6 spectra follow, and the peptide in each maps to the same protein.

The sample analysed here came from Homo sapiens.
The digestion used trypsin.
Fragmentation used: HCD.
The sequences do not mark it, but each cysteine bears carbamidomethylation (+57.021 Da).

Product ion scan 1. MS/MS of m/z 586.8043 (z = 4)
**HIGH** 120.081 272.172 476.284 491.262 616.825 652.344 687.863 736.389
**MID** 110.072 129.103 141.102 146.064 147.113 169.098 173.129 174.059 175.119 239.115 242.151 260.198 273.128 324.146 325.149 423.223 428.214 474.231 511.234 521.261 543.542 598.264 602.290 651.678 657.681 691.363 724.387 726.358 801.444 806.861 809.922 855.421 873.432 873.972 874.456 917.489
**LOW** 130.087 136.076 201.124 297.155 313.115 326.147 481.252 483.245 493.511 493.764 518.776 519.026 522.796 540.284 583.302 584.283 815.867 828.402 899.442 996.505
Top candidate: [Acetyl]-MVTHSKFPAAGMSRPLDTSLR (0.99)
Explained peaks: [(652.344, "y12^2"), (736.389, "y14^2"), (687.863, "y13^2"), (616.825, "y11^2"), (491.262, "y14^3"), (120.081, "imm F"), (476.284, "y4"), (855.421, "b7-H2O"), (657.681, "y18^3"), (175.119, "y1"), (917.489, "y17^2"), (809.922, "y15^2"), (726.358, "b6"), (691.363, "y19^3"), (146.064, "a1"), (724.387, "y20^3"), (110.072, "imm H"), (873.432, "b7"), (273.128, "b2"), (169.098, "internal PA"), (801.444, "y7"), (141.102, "internal PA-CO"), (239.115, "internal TH"), (174.059, "b1"), (598.264, "b5"), (511.234, "b4"), (428.214, "b7-H2O^2"), (873.972, "y16^2"), (521.261, "b9^2"), (543.542, "y20^4"), (173.129, "internal VT-CO"), (540.284, "y15^3"), (201.124, "internal VT"), (518.776, "y19^4"), (522.796, "y9^2"), (493.764, "y18^4 13C"), (519.026, "y19^4 13C"), (493.511, "y18^4"), (326.147, "internal THS"), (297.155, "internal PAAG")]

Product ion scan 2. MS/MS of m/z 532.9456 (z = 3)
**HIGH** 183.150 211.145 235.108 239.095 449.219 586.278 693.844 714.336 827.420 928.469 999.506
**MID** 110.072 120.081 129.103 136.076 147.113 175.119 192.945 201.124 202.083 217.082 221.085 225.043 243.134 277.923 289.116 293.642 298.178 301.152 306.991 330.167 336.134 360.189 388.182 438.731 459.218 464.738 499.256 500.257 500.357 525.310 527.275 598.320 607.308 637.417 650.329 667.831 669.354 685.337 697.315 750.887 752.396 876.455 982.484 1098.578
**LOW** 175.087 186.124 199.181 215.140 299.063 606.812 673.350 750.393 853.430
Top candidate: PLSSNVATLQ[Deamidated]HLCR (0.99)
Explained peaks: [(183.150, "a2"), (999.506, "y8"), (928.469, "y7"), (693.844, "y12^2"), (714.336, "y5"), (211.145, "b2"), (827.420, "y6"), (500.257, "y8^2"), (598.320, "b6"), (289.116, "internal SSN"), (175.119, "y1"), (697.315, "y5-NH3"), (685.337, "y12-NH3^2"), (499.256, "b5"), (650.329, "y11^2"), (388.182, "internal SSNV"), (1098.578, "y9"), (464.738, "y7^2"), (201.124, "internal LS"), (752.396, "b8-H2O"), (110.072, "imm H"), (202.083, "internal SN"), (982.484, "y8-NH3"), (298.178, "b3"), (301.152, "internal SNV"), (243.134, "internal LQ[Deamidated]"), (669.354, "b7"), (750.393, "y13^2"), (215.140, "internal TL"), (606.812, "y10^2")]

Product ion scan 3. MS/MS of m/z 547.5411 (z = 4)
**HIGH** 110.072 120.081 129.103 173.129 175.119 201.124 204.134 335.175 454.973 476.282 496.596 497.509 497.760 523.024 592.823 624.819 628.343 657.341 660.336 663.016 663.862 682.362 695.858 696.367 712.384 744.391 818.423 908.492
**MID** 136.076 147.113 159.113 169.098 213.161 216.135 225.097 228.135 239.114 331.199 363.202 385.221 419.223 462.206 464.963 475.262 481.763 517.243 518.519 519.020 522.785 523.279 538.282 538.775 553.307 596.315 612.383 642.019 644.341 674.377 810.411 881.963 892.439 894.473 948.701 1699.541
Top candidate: VTHSKFPAAGM[Oxidation]SRPLDTSLR (0.99)
Explained peaks: [(628.343, "y12-CH4SO^2"), (660.336, "y12^2"), (496.596, "y14^3"), (744.391, "y14^2"), (624.819, "y11^2"), (695.858, "y13^2"), (497.509, "y18^4"), (712.384, "y14-CH4SO^2"), (476.282, "y4"), (497.760, "y18^4 13C"), (592.823, "y11-CH4SO^2"), (173.129, "a2"), (663.016, "y18^3"), (682.362, "b6-H2O"), (201.124, "b2"), (120.081, "imm F"), (175.119, "y1"), (663.862, "y13-CH4SO^2"), (110.072, "imm H"), (553.307, "b5"), (596.315, "y10^2"), (522.785, "y9^2"), (881.963, "y16^2"), (363.202, "internal SKF")]

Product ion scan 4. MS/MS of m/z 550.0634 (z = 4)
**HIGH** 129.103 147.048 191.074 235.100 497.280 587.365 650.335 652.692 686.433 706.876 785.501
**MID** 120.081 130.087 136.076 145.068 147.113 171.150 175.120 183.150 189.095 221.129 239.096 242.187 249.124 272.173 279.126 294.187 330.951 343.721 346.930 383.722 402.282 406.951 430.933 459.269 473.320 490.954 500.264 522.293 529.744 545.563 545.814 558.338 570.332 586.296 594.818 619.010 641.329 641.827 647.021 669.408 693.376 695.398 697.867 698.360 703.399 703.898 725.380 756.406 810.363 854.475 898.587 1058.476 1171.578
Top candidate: LKTFSSKSEYQLVVNAVRK (0.99)
Explained peaks: [(129.103, "y1-H2O"), (686.433, "y6"), (587.365, "y5"), (652.692, "y17^3"), (650.335, "b11^2"), (706.876, "b12^2"), (785.501, "y7"), (242.187, "b2"), (221.129, "internal TF-CO"), (136.076, "imm Y"), (854.475, "y15^2"), (570.332, "y5-NH3"), (120.081, "imm F"), (473.320, "y4"), (343.721, "y6^2"), (619.010, "y16^3"), (898.587, "y8"), (698.360, "b12-NH3^2"), (641.827, "b11-NH3^2"), (669.408, "y6-NH3"), (641.329, "b11-H2O^2"), (703.898, "y12^2 13C"), (703.399, "y12^2"), (249.124, "internal TF"), (545.563, "prec-H2O^4"), (545.814, "prec-NH3^4"), (402.282, "y3"), (697.867, "b12-H2O^2"), (130.087, "y1-NH3"), (294.187, "y5^2"), (147.113, "y1"), (756.406, "b13^2")]

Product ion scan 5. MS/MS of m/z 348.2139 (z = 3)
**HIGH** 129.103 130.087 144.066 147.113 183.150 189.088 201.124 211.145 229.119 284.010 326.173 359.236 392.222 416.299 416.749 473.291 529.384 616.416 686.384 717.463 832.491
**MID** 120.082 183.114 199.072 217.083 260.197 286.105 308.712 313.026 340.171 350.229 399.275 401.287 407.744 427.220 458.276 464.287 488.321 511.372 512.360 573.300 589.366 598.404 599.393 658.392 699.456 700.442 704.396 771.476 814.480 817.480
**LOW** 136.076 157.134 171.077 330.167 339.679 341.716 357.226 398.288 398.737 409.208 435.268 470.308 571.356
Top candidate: PLDTSLRLK (0.99)
Explained peaks: [(616.416, "y5"), (183.150, "a2"), (717.463, "y6"), (832.491, "y7"), (416.749, "y7^2"), (359.236, "y6^2"), (529.384, "y4"), (473.291, "y8^2"), (189.088, "internal TS"), (201.124, "internal SL"), (416.299, "y3"), (229.119, "internal LD"), (129.103, "y1-H2O"), (147.113, "y1"), (211.145, "b2"), (326.173, "b3"), (392.222, "b7^2"), (130.087, "y1-NH3"), (407.744, "y7-H2O^2"), (464.287, "y8-H2O^2"), (183.114, "internal SL-H2O"), (814.480, "y7-H2O"), (217.083, "internal DT"), (399.275, "y3-NH3"), (350.229, "y6-H2O^2"), (308.712, "y5^2"), (598.404, "y5-H2O"), (599.393, "y5-NH3"), (458.276, "internal TSLR"), (260.197, "y2"), (199.072, "internal DT-H2O"), (512.360, "y4-NH3"), (700.442, "y6-NH3"), (699.456, "y6-H2O"), (511.372, "y4-H2O"), (427.220, "b4"), (171.077, "internal TS-H2O"), (357.226, "internal SLR"), (398.288, "y3-H2O"), (470.308, "internal SLRL"), (330.167, "internal LDT"), (409.208, "b4-H2O")]

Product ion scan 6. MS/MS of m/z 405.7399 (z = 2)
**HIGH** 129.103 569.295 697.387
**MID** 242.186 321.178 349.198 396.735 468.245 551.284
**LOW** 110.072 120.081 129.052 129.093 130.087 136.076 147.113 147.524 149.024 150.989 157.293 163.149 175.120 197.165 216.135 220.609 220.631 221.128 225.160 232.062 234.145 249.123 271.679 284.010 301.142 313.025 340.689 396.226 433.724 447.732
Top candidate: LKTFSSK (0.99)
Explained peaks: [(129.103, "y1-H2O"), (569.295, "y5"), (697.387, "y6"), (396.735, "prec-H2O^2"), (321.178, "y3"), (468.245, "y4"), (551.284, "y5-H2O"), (242.186, "b2"), (349.198, "y6^2"), (147.113, "y1"), (234.145, "y2"), (130.087, "y1-NH3"), (249.123, "internal TF"), (225.160, "b2-NH3"), (221.128, "internal TF-CO"), (216.135, "y2-H2O"), (120.081, "imm F")]

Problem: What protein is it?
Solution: Suppressor of cytokine signaling 3 (SOCS3, O14543).

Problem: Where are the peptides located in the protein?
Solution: MVTHSKFPAAGMSRPLDTSLR (1-21), VTHSKFPAAGMSRPLDTSLR (2-21), PLDTSLRLK (15-23), LKTFSSK (22-28), LKTFSSKSEYQLVVNAVRK (22-40), PLSSNVATLQHLCR (181-194).

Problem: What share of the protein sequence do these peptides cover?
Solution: They cover 54 of 225 residues (24%).